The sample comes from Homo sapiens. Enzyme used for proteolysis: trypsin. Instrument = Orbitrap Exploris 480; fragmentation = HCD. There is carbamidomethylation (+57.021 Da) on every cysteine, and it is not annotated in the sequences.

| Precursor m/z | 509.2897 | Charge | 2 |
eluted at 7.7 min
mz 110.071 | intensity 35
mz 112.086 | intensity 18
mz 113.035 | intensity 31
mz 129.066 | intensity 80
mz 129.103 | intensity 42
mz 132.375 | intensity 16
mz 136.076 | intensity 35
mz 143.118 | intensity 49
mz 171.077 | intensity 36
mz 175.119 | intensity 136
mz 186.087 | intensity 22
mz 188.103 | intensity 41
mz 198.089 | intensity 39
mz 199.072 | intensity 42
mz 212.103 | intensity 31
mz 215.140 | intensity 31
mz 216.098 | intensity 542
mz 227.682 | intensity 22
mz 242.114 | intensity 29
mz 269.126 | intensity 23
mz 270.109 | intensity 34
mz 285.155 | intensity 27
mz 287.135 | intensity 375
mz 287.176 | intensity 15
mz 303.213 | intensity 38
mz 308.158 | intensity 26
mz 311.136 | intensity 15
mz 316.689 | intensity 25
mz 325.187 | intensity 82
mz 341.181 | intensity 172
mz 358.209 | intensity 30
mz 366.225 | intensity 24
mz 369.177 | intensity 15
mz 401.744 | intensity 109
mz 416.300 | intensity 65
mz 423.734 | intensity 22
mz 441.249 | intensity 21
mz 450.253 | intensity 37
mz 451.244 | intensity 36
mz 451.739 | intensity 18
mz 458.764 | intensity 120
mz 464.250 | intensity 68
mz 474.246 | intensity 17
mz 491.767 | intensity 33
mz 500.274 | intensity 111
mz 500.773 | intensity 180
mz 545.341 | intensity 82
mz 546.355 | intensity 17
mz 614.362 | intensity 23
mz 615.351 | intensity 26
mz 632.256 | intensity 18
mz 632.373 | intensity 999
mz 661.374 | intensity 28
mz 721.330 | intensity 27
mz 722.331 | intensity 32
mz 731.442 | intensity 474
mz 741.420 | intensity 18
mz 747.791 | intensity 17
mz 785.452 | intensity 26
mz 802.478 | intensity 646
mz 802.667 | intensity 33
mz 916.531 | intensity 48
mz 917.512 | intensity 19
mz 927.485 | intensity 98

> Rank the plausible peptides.
TNAVSEIKR
Confidence in the match: 0.99

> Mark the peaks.
mz,ion
112.086,R-NH3 immonium
175.119,y1
186.087,int NA
188.103,a2
198.089,b2-H2O
199.072,b2-NH3
216.098,b2
269.126,b3-H2O
270.109,b3-NH3
285.155,int NAV
287.135,b3
303.213,y2
316.689,y5²⁺
366.225,y6²⁺
369.177,b4-NH3
401.744,y7²⁺
416.300,y3
450.253,y8-NH3²⁺
458.764,y8²⁺
500.773,precursor-NH3²⁺
545.341,y4
614.362,y5-H2O
615.351,y5-NH3
632.373,y5
731.442,y6
785.452,y7-NH3
802.478,y7

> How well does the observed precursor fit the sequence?
Taking 509.2880 as the calculated m/z, the error equals +3.3 ppm.

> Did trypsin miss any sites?
n = 1; after K8.

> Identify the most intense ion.
m/z 632.373 is due to y5, that is, the last 5 residues (SEIKR), charge 1+.

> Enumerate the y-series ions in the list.
y1, y2, y3, y4, y5, y6, y7 and y8.